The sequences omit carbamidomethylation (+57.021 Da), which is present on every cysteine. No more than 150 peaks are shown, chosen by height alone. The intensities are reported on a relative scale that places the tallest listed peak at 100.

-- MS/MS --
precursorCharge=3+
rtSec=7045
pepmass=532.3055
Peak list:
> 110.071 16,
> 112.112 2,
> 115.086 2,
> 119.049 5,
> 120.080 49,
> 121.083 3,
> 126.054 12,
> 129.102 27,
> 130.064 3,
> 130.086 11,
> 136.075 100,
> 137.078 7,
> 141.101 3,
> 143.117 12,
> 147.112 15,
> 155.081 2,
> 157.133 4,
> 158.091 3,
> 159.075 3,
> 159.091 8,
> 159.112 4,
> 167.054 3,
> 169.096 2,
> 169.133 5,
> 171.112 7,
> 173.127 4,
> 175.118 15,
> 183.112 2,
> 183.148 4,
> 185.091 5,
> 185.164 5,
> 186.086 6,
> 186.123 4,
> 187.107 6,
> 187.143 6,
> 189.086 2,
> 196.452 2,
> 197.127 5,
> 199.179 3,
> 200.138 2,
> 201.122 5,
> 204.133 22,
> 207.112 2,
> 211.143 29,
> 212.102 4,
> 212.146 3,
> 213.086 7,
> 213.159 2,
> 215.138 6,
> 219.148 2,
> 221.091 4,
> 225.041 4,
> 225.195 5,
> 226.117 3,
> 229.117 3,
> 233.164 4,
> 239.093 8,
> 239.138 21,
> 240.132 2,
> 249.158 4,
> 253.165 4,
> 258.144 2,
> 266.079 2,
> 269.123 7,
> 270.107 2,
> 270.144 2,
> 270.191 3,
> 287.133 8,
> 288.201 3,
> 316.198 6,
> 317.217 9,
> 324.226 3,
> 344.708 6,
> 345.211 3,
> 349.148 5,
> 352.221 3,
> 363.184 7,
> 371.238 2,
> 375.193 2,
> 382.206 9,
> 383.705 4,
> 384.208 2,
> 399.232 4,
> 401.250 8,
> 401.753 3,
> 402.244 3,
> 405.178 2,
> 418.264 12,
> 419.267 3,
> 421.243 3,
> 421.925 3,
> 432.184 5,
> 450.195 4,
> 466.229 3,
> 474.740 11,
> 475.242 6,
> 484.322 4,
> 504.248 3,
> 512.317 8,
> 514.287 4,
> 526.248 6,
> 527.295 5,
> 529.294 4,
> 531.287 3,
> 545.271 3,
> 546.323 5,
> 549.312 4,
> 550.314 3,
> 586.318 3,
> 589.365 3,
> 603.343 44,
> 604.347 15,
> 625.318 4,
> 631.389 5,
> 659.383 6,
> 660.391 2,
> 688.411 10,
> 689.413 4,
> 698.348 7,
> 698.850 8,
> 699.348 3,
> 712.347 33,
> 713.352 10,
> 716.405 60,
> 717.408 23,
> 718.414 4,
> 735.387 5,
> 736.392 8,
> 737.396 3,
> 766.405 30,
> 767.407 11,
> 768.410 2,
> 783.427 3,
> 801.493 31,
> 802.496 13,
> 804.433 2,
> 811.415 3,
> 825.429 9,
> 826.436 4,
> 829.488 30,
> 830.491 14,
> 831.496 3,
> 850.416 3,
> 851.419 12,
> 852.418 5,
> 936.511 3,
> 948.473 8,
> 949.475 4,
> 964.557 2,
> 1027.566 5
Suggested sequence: LRELFGLYGQTIGK, probability 99%
Modified residues: none | Chemical formula: C74H119N19O20 | Monoisotopic mass: 1593.8879 Da | Precursor error: +4.3 ppm | Intensity explained: 60% | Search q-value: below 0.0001 | Protein match: small monomeric GTPase (sar1b, A0A671XXS5) | Precursor neutral mass: 1593.895 Da | Order not shown by the fragments: L1-R2
Identified fragments: imm F = 120.08; imm F isotope = 121.08; y1-H2O = 129.10; y1-NH3 = 130.09; imm Y = 136.08; imm Y isotope = 137.08; int(GL-CO) = 143.12; y1 = 147.11; int(GQ-CO) = 158.09; y3^2+ = 159.11; int(GL) = 171.11; int(GQ) = 186.09; y2-H2O = 186.12; y2-NH3 = 187.11; int(TI-CO) = 187.14; int(TI-H2O) = 197.13; y4-NH3^2+ = 201.12; y2 = 204.13; int(TI) = 215.14; int(YG) = 221.09; b2-NH3 = 253.17; int(GQT-H2O) = 269.12; b2 = 270.19; int(GQT) = 287.13; y3 = 317.22; int(YGQ) = 349.15; a3 = 371.24; y7-NH3^2+ = 375.19; b3-NH3 = 382.21; y7^2+ = 383.71; y7^2+ isotope = 384.21; b3 = 399.23; y4 = 418.26; y4 isotope = 419.27; int(YGQT) = 450.20; a4 = 484.32; b4 = 512.32; y5-NH3 = 529.29; y5 = 546.32; y6-NH3 = 586.32; y6 = 603.34; y6 isotope = 604.35; a5 = 631.39; b5 = 659.38; b5 isotope = 660.39; a6 = 688.41; a6 isotope = 689.41; b6 = 716.41; b6 isotope = 717.41; b6 2nd isotope = 718.41; y7 = 766.41; y7 isotope = 767.41; y7 2nd isotope = 768.41; a7 = 801.49; a7 isotope = 802.50; b7 = 829.49; b7 isotope = 830.49; b7 2nd isotope = 831.50; y9 = 936.51
Probably mixed in: IPDWFLNR (2+), giving y1 = 175.12; b2 = 211.14; y3 = 402.24; y4 = 549.31; y5 = 735.39; y6 = 850.42

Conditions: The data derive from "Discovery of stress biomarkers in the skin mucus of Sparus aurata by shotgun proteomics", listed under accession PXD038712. Organism: Sparus aurata. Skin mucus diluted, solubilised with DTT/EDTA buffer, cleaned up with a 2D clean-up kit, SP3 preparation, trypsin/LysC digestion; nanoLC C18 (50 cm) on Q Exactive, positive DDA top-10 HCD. Sample details: material: skin mucus; treatment: hypoxia. The digest was prepared with trypsin. Note that the instrument was Q Exactive.